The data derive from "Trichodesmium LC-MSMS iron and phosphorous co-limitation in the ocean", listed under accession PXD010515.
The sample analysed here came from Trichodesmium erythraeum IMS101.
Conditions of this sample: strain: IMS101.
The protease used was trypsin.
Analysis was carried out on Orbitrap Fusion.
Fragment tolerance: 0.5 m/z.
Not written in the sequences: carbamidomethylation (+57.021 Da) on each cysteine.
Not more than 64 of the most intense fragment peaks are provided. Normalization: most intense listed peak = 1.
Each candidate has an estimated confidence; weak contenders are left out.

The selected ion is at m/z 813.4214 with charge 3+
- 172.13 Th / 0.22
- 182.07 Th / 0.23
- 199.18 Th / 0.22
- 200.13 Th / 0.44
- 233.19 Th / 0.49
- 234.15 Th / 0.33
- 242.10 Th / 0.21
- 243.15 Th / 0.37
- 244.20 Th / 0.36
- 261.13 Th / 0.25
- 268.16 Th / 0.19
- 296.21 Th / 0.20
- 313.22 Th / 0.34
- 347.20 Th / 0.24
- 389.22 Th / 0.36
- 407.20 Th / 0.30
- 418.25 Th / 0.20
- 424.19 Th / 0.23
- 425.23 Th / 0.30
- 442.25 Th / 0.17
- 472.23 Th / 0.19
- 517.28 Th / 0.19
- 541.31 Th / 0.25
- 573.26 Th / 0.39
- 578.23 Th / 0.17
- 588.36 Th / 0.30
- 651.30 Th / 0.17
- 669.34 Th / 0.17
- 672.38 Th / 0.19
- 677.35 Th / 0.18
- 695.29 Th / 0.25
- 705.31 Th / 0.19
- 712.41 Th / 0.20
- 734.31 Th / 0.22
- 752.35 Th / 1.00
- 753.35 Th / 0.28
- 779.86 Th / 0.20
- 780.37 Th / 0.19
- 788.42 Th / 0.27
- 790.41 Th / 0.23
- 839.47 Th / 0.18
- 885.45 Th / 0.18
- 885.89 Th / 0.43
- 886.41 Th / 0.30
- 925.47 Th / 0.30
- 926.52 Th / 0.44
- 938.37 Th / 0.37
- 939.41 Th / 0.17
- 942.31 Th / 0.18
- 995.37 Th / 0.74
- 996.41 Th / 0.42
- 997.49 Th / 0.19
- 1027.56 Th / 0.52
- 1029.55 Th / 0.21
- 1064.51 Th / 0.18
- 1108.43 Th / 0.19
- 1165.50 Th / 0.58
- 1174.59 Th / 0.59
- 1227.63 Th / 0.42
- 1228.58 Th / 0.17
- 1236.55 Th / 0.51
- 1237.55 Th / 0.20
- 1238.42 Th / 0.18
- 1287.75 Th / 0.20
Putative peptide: QAIELNPDFSNFHHSLGLALSK (secure, 99%)
Formula: C110H168N30O33
Error: +1.4 ppm
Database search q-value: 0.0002
Protein match: TPR repeat (Tery_1499, Q115N9)
Neutral mass: 2437.242 Da
Residues whose order the peaks leave open: Q1-A2, L5-N6, P7-D8, F9-H13, S15-L16, G17-L18, S21-K22
Assigned peaks: y2 (234.15) | y3 (347.20) | y4 (418.25) | y6 (588.36) | y8 (788.42) | y9 (925.47) | y14++ (779.86) | y16++ (885.89) | b2 (200.13) | b3 (313.22) | b4 (442.25) | b6 (669.34) | b2-H2O (182.07) | b3-NH3 (296.21) | b4-H2O (424.19) | b4-NH3 (425.23) | b6-H2O (651.30) | a2 (172.13)